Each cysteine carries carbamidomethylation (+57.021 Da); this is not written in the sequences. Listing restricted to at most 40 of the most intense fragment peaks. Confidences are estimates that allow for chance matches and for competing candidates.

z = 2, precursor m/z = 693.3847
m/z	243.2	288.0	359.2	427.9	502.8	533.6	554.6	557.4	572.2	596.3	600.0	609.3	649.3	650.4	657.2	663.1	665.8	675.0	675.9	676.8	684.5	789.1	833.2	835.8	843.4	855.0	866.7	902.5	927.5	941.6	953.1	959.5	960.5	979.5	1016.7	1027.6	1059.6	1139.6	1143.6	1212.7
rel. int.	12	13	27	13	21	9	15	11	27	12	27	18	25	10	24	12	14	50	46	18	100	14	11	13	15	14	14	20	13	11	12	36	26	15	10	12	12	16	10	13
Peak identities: 684.5 is p-H2O^2+ | 959.5 is y9 | 359.2 is y3 | 572.2 is y11^2+ | 960.5 is y9 isotope | 902.5 is y8 | 843.4 is b8 | 288.0 is y2 | 243.2 is b2 | 1027.6 is b10 | 1143.6 is y11
Leading candidate: LEALGTEEALALR - 99%
PTMs: none
Chemical formula: C60H104N16O21
Precursor error: -1.0 ppm
Explained intensity: 38%
Cleavages seen: 6 of 12
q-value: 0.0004
Species: Ceratopteris richardii

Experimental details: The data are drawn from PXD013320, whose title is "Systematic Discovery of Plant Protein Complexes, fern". Source organism: Ceratopteris richardii. Proteins were subjected to digestion with trypsin. Instrument of acquisition: Orbitrap Fusion. Fragment tolerance: 0.5 m/z.